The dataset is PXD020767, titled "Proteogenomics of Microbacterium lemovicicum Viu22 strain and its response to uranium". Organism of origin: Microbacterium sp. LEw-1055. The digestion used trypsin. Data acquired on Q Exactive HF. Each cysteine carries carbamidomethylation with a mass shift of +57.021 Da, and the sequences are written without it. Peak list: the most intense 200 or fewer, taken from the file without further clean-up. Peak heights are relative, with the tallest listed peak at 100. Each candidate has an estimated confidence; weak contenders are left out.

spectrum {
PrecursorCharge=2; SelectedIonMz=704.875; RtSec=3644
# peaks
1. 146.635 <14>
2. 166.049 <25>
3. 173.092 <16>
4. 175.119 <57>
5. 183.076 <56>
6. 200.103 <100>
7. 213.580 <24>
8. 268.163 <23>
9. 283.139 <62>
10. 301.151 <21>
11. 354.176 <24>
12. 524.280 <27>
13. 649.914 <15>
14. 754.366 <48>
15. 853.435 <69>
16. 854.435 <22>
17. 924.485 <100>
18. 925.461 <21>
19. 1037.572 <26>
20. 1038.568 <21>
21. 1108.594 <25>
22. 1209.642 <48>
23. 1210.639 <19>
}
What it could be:
- AQTALAVTETTFR | very strong
PTMs: none
Matched intensity: 86%
Bonds covered: 8 of 12
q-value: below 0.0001
Observed mass: 1407.735 Da
Matched peaks:
200.103,b2
924.485,y8
853.435,y7
283.139,b3-H2O
175.119,y1
183.076,b2-NH3
754.366,y6
1209.642,y11
524.280,y4
1037.572,y9
1108.594,y10
354.176,b4-H2O
854.435,y7 isotope
1038.568,y9 isotope
301.151,b3
1210.639,y11 isotope
173.092,internal TA